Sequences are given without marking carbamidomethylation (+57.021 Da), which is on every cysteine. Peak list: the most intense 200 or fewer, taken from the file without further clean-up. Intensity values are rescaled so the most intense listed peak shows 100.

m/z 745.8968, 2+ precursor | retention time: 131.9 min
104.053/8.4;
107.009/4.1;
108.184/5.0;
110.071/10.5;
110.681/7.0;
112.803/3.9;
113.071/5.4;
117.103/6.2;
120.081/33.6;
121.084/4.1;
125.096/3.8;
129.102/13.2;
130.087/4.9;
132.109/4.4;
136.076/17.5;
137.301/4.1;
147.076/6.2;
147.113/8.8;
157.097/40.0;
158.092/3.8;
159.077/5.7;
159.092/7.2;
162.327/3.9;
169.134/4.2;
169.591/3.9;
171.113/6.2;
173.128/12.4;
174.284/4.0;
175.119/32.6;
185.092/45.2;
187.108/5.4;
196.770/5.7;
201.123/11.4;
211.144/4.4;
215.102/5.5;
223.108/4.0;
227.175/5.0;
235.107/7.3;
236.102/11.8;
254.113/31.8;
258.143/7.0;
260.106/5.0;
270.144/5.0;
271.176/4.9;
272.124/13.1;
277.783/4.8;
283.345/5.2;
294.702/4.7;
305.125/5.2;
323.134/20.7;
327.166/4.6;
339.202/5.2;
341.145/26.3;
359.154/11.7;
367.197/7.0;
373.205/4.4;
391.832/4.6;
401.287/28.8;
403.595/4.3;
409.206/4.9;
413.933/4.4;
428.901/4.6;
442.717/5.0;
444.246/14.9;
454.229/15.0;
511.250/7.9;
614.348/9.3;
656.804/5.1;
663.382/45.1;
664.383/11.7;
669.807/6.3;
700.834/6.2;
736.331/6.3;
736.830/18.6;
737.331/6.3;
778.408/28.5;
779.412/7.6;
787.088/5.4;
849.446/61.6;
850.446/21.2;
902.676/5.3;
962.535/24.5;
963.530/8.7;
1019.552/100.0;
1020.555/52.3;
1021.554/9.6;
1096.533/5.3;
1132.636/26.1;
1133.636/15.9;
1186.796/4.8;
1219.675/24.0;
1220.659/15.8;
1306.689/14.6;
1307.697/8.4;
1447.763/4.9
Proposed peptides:
1) SPSSLGLADFDLLR	very high
Modified residues: none | Monoisotopic mass: 1489.7777 Da | Precursor mass error: +0.9 ppm | Bonds covered: 10 of 13 | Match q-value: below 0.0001 | Source protein: Protein kinase C (prkci, A0A8C4IHH4) | Location: 237-250 | Species: Dicentrarchus labrax | Observed mass: 1489.779 Da
Peaks accounted for: 175.119 (y1); 401.287 (y3); 663.382 (y5); 778.408 (y6); 849.446 (y7); 962.535 (y8); 1019.552 (y9); 1132.636 (y10); 1219.675 (y11); 1306.689 (y12); 185.092 (b2); 272.124 (b3); 359.154 (b4); 158.092 (y1-NH3); 271.176 (y2-NH3); 254.113 (b3-H2O); 341.145 (b4-H2O); 454.229 (b5-H2O); 511.250 (b6-H2O); 157.097 (a2); 171.113 (internal LG); 173.128 (internal SL-CO); 201.123 (internal SL); 227.175 (internal LL); 258.143 (internal SLG); 120.081 (immonium F); 121.084 (immonium F M+1); 664.383 (y5 M+1); 779.412 (y6 M+1); 850.446 (y7 M+1); 963.530 (y8 M+1); 1020.555 (y9 M+1); 1021.554 (y9 M+2); 1133.636 (y10 M+1); 1307.697 (y12 M+1)

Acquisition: The material is from Dicentrarchus labrax. Conditions of this sample: material: liver; time: 85 days of feeding. Proteolysis was carried out with trypsin. Instrument of acquisition: Q Exactive.